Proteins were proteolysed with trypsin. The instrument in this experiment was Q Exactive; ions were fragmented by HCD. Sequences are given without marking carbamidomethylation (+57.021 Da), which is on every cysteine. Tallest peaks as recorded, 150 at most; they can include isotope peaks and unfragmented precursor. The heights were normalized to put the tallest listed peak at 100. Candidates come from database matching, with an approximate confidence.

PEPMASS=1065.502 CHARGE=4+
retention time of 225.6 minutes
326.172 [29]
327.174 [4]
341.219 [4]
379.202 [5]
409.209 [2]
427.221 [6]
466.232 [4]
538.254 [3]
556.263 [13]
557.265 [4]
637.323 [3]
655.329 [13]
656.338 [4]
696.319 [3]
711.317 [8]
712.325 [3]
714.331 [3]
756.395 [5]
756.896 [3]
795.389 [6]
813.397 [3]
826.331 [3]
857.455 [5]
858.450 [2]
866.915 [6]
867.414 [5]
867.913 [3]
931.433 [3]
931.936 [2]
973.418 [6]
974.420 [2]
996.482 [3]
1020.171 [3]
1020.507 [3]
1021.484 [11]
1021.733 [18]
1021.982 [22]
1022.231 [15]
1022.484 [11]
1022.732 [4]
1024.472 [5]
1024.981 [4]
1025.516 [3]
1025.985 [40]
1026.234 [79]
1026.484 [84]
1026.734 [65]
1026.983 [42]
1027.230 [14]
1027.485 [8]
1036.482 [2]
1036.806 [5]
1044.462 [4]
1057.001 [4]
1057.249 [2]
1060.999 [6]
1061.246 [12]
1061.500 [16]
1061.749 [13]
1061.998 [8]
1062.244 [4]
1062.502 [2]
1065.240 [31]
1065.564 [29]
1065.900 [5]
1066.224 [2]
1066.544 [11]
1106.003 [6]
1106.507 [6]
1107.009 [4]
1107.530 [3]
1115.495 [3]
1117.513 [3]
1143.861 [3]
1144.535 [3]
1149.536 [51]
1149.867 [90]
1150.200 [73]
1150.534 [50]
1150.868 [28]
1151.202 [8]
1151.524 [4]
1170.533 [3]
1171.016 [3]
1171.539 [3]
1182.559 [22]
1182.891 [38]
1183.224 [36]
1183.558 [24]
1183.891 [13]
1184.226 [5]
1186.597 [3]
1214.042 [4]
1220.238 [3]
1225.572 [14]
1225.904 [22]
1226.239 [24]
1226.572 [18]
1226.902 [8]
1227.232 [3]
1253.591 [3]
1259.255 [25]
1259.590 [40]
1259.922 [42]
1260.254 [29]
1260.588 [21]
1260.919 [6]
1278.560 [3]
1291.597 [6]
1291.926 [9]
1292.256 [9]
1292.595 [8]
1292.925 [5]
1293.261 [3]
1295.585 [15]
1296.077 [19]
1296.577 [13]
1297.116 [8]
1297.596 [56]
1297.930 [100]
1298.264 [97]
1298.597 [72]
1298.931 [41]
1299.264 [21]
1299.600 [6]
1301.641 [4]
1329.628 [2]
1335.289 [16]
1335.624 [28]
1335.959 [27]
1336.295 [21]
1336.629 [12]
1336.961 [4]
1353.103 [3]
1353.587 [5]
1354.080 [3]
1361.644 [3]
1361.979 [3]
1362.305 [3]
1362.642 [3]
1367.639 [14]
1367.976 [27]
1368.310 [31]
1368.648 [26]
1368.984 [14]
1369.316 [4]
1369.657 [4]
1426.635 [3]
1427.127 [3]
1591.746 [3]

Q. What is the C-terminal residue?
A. Lysine, symbol K.

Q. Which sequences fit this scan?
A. GTPLDTEVPLERVFDYSEYWEGARGLYAAFDCTATMK 99%

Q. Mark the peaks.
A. [(326.172, "internal PLD"), (327.174, "internal PLD iso1"), (379.202, "y3"), (427.221, "internal TPLD"), (466.232, "b5-H2O"), (556.263, "internal PLDTE"), (557.265, "internal PLDTE iso1"), (655.329, "internal PLDTEV"), (656.338, "internal PLDTEV iso1"), (696.319, "y12++"), (711.317, "y6"), (712.325, "y6 iso1"), (714.331, "b7"), (795.389, "b8-H2O"), (813.397, "b8"), (866.915, "y16++"), (867.414, "y16++ iso1"), (867.913, "y16++ iso2"), (931.433, "y17++"), (931.936, "y17++ iso1"), (973.418, "y8"), (974.420, "y8 iso1"), (1024.472, "y18++"), (1024.981, "y18++ iso1"), (1025.985, "y35++++"), (1026.234, "y35++++ iso1"), (1026.484, "y35++++ iso2"), (1026.734, "y35++++ iso3"), (1036.482, "y26+++"), (1044.462, "y9"), (1060.999, "p-H2O++++"), (1061.246, "p-NH3++++"), (1061.500, "p-NH3++++ iso1"), (1061.749, "p-NH3++++ iso2"), (1061.998, "p-NH3++++ iso3"), (1106.003, "y19++"), (1106.507, "y19++ iso1"), (1107.009, "y19++ iso2"), (1115.495, "y10"), (1149.536, "y29+++"), (1149.867, "y29+++ iso1"), (1150.200, "y29+++ iso2"), (1150.534, "y29+++ iso3"), (1170.533, "y20++"), (1182.559, "y30+++"), (1182.891, "y30+++ iso1"), (1183.224, "y30+++ iso2"), (1183.558, "y30+++ iso3"), (1214.042, "y21++"), (1225.572, "y31+++"), (1225.904, "y31+++ iso1"), (1226.239, "y31+++ iso2"), (1226.572, "y31+++ iso3"), (1259.255, "y32+++"), (1259.590, "y32+++ iso1"), (1259.922, "y32+++ iso2"), (1260.254, "y32+++ iso3"), (1278.560, "y11"), (1295.585, "y22++"), (1296.077, "y22++ iso1"), (1296.577, "y22++ iso2"), (1297.596, "y33+++"), (1297.930, "y33+++ iso1"), (1298.264, "y33+++ iso2"), (1298.597, "y33+++ iso3"), (1335.289, "y34+++"), (1335.624, "y34+++ iso1"), (1335.959, "y34+++ iso2"), (1336.295, "y34+++ iso3"), (1353.103, "y23++"), (1367.639, "y35+++"), (1367.976, "y35+++ iso1"), (1368.310, "y35+++ iso2"), (1368.648, "y35+++ iso3"), (1426.635, "y24++"), (1427.127, "y24++ iso1")]